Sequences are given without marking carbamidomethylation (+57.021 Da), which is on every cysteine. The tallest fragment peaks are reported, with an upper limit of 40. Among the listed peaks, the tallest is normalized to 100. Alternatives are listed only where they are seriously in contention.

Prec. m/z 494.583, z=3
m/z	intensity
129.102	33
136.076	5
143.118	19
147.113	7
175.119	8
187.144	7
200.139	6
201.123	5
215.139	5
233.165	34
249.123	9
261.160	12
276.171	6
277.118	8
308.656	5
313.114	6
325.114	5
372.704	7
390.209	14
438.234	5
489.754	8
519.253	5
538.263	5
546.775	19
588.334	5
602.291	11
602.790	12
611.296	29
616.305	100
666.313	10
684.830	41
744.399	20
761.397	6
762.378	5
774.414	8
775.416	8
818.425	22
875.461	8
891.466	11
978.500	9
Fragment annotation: 175.119 y1 +R, 519.253 y5, 616.305 y6 +P, 308.656 y6^2, 744.399 y7 +K, 372.704 y7^2, 891.466 y8 +F, 978.500 y9 +S, 489.754 y9^2, 611.296 y11^2 +EN, 684.830 y12^2 +F, 261.160 b2 +IF, 546.775 b9^2, 538.263 b9-17^2, 602.291 b11-17^2, 233.165 a2, 249.123 int. FE-28, 276.171 int. FK, 277.118 int. FE, 602.790 b11-17^2 13C
Best candidate: IFENSFKPEAGSR
ID confidence: confident, 99%
Mods: none
Calculated mass: 1480.7310 Da
Bond coverage: 9 of 12
Protein match: Collagen alpha-1(XIV) chain (COL14A1, Q05707)
Location: 244-256
Organism: Homo sapiens
Residues the ladder does not order: E3-N4, A10-S12

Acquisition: The sample was taken from Homo sapiens. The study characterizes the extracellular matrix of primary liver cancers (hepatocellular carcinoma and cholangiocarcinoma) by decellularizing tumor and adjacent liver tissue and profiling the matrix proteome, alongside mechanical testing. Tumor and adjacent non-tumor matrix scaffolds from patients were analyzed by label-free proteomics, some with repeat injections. Proteins were proteolysed with trypsin. Instrument = Orbitrap Fusion Lumos; fragmentation = HCD.